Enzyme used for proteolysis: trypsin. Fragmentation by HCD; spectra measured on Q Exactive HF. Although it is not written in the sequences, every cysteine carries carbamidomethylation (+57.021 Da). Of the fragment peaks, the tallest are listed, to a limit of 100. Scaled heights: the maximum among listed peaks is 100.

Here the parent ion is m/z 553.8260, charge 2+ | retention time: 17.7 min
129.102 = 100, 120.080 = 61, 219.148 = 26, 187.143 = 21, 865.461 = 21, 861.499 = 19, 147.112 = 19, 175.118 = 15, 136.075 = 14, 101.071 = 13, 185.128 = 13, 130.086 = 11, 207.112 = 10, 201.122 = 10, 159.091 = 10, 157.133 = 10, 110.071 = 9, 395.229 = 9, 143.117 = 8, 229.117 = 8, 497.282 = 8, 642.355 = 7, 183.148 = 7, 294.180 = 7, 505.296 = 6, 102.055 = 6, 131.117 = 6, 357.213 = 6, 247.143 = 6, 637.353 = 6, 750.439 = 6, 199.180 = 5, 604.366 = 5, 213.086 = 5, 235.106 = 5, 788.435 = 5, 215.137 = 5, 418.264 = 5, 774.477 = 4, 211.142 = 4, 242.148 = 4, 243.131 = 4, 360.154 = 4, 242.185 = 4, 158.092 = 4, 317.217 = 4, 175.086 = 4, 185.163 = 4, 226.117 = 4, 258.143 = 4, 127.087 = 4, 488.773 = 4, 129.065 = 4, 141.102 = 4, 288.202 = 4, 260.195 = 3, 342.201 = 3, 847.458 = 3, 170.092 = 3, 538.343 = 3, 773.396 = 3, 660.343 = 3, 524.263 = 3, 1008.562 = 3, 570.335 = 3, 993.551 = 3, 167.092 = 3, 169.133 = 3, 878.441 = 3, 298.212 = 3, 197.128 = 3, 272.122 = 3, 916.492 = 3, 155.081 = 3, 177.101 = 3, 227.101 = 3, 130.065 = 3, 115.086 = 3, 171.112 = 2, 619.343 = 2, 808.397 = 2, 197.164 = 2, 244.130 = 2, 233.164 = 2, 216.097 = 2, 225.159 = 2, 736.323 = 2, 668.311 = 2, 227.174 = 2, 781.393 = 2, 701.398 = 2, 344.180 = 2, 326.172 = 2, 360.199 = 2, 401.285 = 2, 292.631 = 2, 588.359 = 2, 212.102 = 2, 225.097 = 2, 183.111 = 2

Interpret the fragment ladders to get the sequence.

The precursor has m/z 553.8260 and charge 2+, which gives a neutral mass of 1105.637 Da.

y-ion ladder, read starting at the C-terminus, from H2O plus a proton (19.018):
y1 147.112: +128.094 = K
y2 294.180: +147.068 = F
y3 395.229: +101.049 = T
y4 524.263: +129.034 = E
y5 637.353: +113.090 = L/I
y6 750.439: +113.086 = L/I
y7 865.461: +115.022 = D
y8 993.551: +128.090 = K
Subtracting the last y ion from MH+: 113.09 = L/I

Series: b; read from: N-terminus; start: a proton (1.007):
b2 242.185: +241.178 = maybe K + L/I; order not shown
b3 357.213: +115.028 = D

LKDILETFK is the matched peptide, and its calculated mass is 1105.638 Da. Note that the steps do not separate L from I.

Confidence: 0.99
Identified fragments:
| m/z | ion |
|---|---|
| 102.055 | imm(E) |
| 120.080 | imm(F) |
| 129.102 | y1-H2O |
| 130.086 | y1-NH3 |
| 147.112 | y1 |
| 225.159 | b2-NH3 |
| 242.185 | b2 |
| 294.180 | y2 |
| 326.172 | int. LET-H2O |
| 342.201 | int. DIL |
| 344.180 | int. LET |
| 357.213 | b3 |
| 395.229 | y3 |
| 488.773 | y8-NH3++ |
| 497.282 | y8++ |
| 524.263 | y4 |
| 619.343 | y5-H2O |
| 637.353 | y5 |
| 750.439 | y6 |
| 847.458 | y7-H2O |
| 865.461 | y7 |
| 993.551 | y8 |